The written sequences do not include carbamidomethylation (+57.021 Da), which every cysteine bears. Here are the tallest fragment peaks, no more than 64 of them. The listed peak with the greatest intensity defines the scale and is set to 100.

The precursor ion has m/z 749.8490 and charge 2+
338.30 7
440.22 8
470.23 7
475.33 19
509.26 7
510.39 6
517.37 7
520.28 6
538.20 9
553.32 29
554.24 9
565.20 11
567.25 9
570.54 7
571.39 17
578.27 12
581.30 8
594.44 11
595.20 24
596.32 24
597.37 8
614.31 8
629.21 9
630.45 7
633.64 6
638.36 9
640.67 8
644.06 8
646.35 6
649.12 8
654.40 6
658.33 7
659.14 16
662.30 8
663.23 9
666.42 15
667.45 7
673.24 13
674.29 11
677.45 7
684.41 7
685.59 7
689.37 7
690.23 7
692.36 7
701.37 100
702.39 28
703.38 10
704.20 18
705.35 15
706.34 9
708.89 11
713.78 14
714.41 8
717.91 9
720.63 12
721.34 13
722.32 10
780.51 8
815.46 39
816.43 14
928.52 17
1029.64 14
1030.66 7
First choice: [Gln->pyro-Glu]-QATGETLNPEHYR
Est. probability: 99%
Modifications: cyclisation to pyroglutamate on the N-terminus | Intensity explained: 40% | Cleavages seen: 6 of 12 | Stretches of unproven order: Q1-E5, P9-E10, Y12-R13
Fragment ions: 701.37: y5 | 815.46: y6 | 553.32: b6-18 | 702.39: y5 M+1 | 475.33: y3 | 571.39: b6 | 928.52: y7 | 666.42: b7-18 | 1029.64: y8 | 816.43: y6 M+1 | 780.51: b8-18 | 338.30: y2 | 470.23: b5 | 1030.66: y8 M+1

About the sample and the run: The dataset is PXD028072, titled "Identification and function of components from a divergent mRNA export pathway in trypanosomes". Biological source: Trypanosoma cruzi Dm28c. The study looks for protein interactors of the mRNA export factors TcSub2 and TceIF4AIII in Trypanosoma cruzi, to find new parts of the trypanosome mRNA maturation and export machinery. Each bait purification is paired with a wild-type control purification. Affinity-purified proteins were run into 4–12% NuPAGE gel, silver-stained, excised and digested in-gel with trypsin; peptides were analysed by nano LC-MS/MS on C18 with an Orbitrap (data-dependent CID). Experimental condition: strain: Dm28c; genotype: wild type. Cleaved with trypsin. The instrument in this experiment was LTQ Orbitrap XL ETD. The fragment scans are low resolution (about ±0.5 m/z).